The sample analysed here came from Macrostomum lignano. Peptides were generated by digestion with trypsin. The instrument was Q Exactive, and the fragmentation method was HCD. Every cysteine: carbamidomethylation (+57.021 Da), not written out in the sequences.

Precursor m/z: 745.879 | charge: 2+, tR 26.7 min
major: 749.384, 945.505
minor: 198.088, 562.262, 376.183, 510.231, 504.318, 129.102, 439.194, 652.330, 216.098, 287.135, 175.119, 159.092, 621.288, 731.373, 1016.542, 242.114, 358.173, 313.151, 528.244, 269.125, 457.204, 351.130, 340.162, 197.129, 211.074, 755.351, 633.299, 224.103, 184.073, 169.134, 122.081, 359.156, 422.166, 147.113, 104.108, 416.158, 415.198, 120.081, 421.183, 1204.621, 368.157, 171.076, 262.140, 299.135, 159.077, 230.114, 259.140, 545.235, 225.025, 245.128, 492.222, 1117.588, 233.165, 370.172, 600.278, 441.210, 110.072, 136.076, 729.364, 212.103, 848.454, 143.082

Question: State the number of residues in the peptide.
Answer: 16 residues in total.

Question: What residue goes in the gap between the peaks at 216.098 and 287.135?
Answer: Spacing 71.037 -> alanine (A), residue mass 71.037.

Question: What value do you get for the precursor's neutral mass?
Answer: The value is 1489.743 Da, the product of (m/z − 1.00728) and 2.

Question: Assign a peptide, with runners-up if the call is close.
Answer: GSAASTAPVPPGYTSK, confident

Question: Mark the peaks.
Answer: 147.113 y1; 652.330 y6; 749.384 y7; 848.454 y8; 945.505 y9; 1016.542 y10; 1117.588 y11; 1204.621 y12; 216.098 b3; 287.135 b4; 129.102 y1-H2O; 731.373 y7-H2O; 198.088 b3-H2O; 269.125 b4-H2O; 457.204 b6-H2O; 528.244 b7-H2O; 259.140 a4; 143.082 int AA; 159.077 int SA; 169.134 int PV-CO; 197.129 int PV; 212.103 int SAA-H2O; 230.114 int SAA; 415.198 int PPGY; 136.076 Y immonium

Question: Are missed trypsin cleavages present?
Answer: None.

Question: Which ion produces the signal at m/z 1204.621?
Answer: m/z 1204.621, ion y12, the last 12 residues (STAPVPPGYTSK), charge 1+.

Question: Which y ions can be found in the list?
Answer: y1, y6, y7, y8, y9, y10, y11 and y12.